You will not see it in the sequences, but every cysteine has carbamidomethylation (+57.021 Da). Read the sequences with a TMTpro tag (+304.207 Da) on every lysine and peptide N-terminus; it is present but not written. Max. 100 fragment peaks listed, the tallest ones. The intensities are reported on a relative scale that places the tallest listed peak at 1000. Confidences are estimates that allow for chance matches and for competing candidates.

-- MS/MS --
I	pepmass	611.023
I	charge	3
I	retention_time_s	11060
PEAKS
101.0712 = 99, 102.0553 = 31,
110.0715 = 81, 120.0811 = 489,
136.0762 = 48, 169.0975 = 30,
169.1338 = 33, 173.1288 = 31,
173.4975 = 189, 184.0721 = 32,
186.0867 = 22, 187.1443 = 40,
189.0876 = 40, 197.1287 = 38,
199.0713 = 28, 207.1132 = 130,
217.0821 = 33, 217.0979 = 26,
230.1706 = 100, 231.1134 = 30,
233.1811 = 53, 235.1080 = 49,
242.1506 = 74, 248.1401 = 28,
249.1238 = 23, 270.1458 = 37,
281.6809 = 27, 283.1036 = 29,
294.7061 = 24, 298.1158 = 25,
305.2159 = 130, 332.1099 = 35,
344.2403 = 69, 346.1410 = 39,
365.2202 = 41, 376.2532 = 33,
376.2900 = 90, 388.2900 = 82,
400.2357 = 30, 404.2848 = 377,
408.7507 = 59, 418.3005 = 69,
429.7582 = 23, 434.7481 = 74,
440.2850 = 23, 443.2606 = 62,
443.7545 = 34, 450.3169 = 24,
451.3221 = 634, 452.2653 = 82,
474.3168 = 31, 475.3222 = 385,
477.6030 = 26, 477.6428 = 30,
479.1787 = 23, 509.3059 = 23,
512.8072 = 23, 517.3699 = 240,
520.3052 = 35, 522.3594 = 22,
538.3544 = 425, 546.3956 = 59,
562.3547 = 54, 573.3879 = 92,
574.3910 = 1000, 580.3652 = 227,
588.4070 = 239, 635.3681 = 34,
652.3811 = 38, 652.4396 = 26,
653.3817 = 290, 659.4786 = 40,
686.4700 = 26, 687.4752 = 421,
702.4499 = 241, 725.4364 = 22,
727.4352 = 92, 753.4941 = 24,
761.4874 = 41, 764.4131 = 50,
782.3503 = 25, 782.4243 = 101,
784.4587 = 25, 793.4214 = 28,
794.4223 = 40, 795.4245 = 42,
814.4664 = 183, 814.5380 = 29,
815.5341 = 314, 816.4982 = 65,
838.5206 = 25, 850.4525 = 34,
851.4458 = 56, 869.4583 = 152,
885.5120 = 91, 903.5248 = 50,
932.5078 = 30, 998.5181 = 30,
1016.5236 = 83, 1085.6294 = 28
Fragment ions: y1 +K (451.32), y2 +S (538.35), y3 +D (653.38), y4 +E (782.42), y5 +S (869.46), y6 +F (1016.52), b1 +V (404.28), b2 +A (475.32), b3 +V (574.39), b4 +I (687.48), b5 +Q (815.53), y3-H2O (635.37), y4-H2O (764.41), y5-H2O (851.45), y6-H2O (998.52), a1 (376.29), a3 (546.40), a4 (659.48), int. SE-CO (189.09), int. SE-H2O (199.07), int. FS-CO (207.11), int. SE (217.08), int. FS-H2O (217.10), int. FS (235.11), int. IQ (242.15), int. SED (332.11), int. FSED (479.18), imm Q (101.07), imm E (102.06), imm F (120.08), intact tag (305.22)
Leading candidate: VAVIQFSEDSK (confident)
Molecular formula: C70[13C]14H137N15[15N]4O25
Calculated monoisotopic mass: 1830.0384 Da
Bonds covered: 10 of 10
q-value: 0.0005
Taxon: Mus musculus
Observed mass: 1830.047 Da
Looks chimeric with: VLANNSLSFEK [z=3] - b2 (517.37), y2 (580.37), b3 (588.41), b4 (702.45), y3 (727.44), y4 (814.47), b5 (816.50), b6 (903.52)

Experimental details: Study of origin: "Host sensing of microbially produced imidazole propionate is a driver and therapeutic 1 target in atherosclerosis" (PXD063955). Species sampled: Mus musculus. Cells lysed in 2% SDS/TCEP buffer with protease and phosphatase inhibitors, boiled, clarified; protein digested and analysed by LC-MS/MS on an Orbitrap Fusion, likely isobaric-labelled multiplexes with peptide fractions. Enzymatic digestion was performed using trypsin. MS2 spectra: HCD, acquired on Orbitrap Fusion.